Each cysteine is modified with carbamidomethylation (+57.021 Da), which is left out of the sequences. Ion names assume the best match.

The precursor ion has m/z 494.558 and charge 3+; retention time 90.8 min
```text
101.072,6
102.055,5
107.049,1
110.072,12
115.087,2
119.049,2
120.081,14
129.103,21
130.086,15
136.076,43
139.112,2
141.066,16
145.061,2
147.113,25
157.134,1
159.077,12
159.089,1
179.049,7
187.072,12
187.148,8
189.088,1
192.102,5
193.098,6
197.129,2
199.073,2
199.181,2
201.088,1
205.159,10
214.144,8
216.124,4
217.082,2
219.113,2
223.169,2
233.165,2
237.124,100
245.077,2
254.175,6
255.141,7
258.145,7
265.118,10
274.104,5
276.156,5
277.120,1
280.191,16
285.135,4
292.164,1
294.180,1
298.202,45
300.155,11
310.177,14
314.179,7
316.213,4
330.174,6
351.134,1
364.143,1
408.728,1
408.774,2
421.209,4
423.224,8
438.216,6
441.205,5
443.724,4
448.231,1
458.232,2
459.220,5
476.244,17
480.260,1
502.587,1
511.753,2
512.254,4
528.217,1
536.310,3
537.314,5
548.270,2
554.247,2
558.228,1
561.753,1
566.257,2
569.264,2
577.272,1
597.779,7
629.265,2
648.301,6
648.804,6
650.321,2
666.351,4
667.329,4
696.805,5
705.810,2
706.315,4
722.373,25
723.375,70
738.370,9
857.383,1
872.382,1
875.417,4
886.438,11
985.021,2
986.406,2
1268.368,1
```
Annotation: {"147.113": "y1 +K", "310.177": "y2 +Y", "554.247": "y4 +DE", "667.329": "y5 +I", "738.370": "y6 +A", "875.417": "y7 +H", "438.216": "y7²⁺", "511.753": "y8²⁺ +F", "569.264": "y9²⁺ +D", "597.779": "y10²⁺ +G", "648.301": "y11²⁺ +T", "705.810": "y12²⁺ +D", "187.072": "b2 +AD", "129.103": "y1-H2O", "130.086": "y1-NH3", "292.164": "y2-H2O", "421.209": "y3-H2O", "696.805": "y12-H2O²⁺", "159.077": "a2", "274.104": "int. DTG", "300.155": "int. AID", "102.055": "imm. E", "110.072": "imm. H", "120.081": "imm. F", "136.076": "imm. Y", "648.804": "y11²⁺ isotope"}
Proposed peptide: ADTGDFHAIDEYK (very strong, 99%)
Molecular formula: C65H92N16O24
Bonds covered: 11 of 12
Protein match: Transaldolase (TALDO1, P37837)
Taxon: Homo sapiens

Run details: The sample derives from Homo sapiens. The sample: method: Q Exactive, LC-MS/MS. Peptides were fragmented with HCD.